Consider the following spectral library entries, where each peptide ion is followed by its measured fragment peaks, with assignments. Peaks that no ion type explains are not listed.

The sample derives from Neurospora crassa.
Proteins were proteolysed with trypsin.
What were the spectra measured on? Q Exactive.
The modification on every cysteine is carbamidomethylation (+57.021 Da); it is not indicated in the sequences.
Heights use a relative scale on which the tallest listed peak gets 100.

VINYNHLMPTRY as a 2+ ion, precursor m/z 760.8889
104.054 7 immonium M
110.072 80 immonium H
136.076 66 immonium Y
185.165 89 a2
213.160 49 b2
327.202 38 b3
338.185 7 y2
392.159 6 internal NYN
519.257 20 y4-NH3
536.284 100 y4
667.324 95 y5
741.365 17 b6
780.409 73 y6
854.462 23 b7
917.467 42 y7
1014.487 7 y8-NH3
1031.511 43 y8
1194.566 16 y9
1308.622 34 y10
ID confidence: almost certain

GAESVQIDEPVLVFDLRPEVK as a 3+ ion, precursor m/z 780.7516
101.072 86 a2
102.056 55 immonium E
120.081 46 immonium F
129.066 83 b2
129.103 27 y1-H2O
130.087 15 y1-NH3
147.113 27 y1
230.114 9 a3
240.098 8 b3-H2O
246.182 23 y2
258.108 20 b3
297.156 19 internal SVQ-H2O
310.213 31 internal PVL
315.168 20 internal SVQ
326.173 12 internal EPV
327.131 44 b4-H2O
342.130 22 internal DEP
345.140 16 b4
357.177 11 internal QID
409.282 11 internal PVLV
416.215 10 a5
426.199 24 b5-H2O
441.199 16 internal DEPV
444.211 8 b5
472.278 20 y4
486.224 8 internal QIDE
628.378 12 y5
706.422 27 y12 2+
741.464 100 y6
856.492 25 y7
940.020 8 y16-H2O 2+
1003.562 71 y8
1102.629 62 y9
1215.715 48 y10
1411.836 40 y12
ID confidence: almost certain

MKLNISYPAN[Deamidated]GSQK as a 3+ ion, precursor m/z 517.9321
101.072 12 immonium Q
104.053 10 immonium M
129.103 69 y1-H2O
130.087 13 y1-NH3
136.076 100 immonium Y
147.113 19 y1
258.145 13 y2-NH3
260.144 4 b2
275.172 4 y2
341.149 4 internal PAN[Deamidated]G
351.675 22 y7 2+
362.206 7 y3
401.219 5 y4-H2O
419.227 24 y4
516.247 5 y5-H2O
534.253 42 y5
605.291 35 y6
684.336 5 y7-H2O
687.385 5 b6
702.341 36 y7
ID confidence: almost certain